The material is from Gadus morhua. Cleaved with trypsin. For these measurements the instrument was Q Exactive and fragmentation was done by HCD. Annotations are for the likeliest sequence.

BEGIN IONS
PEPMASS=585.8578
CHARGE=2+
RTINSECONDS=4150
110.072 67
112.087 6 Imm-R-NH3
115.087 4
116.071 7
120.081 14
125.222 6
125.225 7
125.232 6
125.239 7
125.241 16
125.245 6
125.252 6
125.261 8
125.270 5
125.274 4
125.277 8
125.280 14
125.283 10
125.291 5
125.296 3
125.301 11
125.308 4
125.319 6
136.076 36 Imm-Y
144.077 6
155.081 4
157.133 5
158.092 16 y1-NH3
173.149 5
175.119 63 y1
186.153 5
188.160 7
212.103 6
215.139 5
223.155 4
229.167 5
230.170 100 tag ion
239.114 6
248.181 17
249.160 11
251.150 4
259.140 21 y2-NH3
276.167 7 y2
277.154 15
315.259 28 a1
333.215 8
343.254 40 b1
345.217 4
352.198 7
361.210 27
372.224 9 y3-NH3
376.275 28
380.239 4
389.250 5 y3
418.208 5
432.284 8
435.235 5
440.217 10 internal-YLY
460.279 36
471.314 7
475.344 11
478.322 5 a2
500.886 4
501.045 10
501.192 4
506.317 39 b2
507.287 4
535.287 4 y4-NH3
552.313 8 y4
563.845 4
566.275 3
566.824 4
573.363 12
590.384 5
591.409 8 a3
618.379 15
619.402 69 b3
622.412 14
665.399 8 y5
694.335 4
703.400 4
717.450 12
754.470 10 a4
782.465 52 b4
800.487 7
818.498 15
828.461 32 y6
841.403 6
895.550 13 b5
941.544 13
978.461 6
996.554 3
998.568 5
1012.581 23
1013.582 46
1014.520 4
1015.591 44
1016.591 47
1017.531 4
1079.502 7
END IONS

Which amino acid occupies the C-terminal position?
Arginine (R)

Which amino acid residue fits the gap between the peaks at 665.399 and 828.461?
Spacing 163.062 -> tyrosine (Y), residue mass 163.063.

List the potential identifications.
(tmt)-IYLYLTR
Estimated probability: 99%
Alternative assignments: -

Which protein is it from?
Glycine--tRNA ligase (A0A8C5CYG9), residues 455 to 461; number of other genes with the same peptide: 3.